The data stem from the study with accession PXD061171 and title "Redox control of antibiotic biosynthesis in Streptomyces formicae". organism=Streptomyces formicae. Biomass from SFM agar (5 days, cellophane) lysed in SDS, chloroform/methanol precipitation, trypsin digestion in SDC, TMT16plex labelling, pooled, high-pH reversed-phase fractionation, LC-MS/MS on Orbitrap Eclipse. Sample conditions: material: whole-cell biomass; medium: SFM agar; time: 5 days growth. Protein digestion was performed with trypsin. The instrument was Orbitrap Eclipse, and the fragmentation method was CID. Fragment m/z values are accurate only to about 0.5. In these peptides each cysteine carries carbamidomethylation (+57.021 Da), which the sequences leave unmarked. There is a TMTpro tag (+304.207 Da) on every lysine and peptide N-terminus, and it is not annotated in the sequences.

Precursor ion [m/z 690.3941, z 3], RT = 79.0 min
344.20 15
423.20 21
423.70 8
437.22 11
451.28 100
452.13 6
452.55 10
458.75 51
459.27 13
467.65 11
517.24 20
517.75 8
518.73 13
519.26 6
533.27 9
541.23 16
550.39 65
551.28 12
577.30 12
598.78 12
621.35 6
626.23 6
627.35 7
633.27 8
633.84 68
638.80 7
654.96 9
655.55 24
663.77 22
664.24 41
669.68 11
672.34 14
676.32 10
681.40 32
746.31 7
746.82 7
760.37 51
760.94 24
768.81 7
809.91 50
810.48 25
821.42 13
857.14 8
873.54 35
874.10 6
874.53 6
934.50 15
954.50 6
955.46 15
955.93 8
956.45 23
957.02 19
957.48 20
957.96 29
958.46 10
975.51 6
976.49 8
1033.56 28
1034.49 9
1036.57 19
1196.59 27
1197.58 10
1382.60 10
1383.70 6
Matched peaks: 451.28 (y1) | 550.39 (y2) | 344.20 (y3^2) | 873.54 (y4) | 1036.57 (y5) | 519.26 (y5^2) | 768.81 (y11^2) | 533.27 (b2) | 934.50 (b7) | 467.65 (b7^2) | 1033.56 (b8) | 517.24 (b8^2) | 1196.59 (b9) | 598.78 (b9^2) | 1382.60 (b10) | 760.37 (b11^2) | 809.91 (b12^2) | 423.20 (b6-H2O^2) | 458.75 (b7-H2O^2) | 452.13 (y1+i) | 551.28 (y2+i) | 1034.49 (b8+i) | 1197.58 (b9+i) | 1383.70 (b10+i)
Candidate sequences:
  LDSAATAVYWHVK, probability 0.99
Modified residues: only the fixed ones
Elemental formula: C84[13C]14H151N19[15N]4O25
Precursor mass error: +0.1 ppm
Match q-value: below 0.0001
Protein match: Transcriptional regulator, TetR family (KY5_7960, A0A291QN36)
Protein's organism: Streptomyces formicae
Precursor neutral mass: 2068.160 Da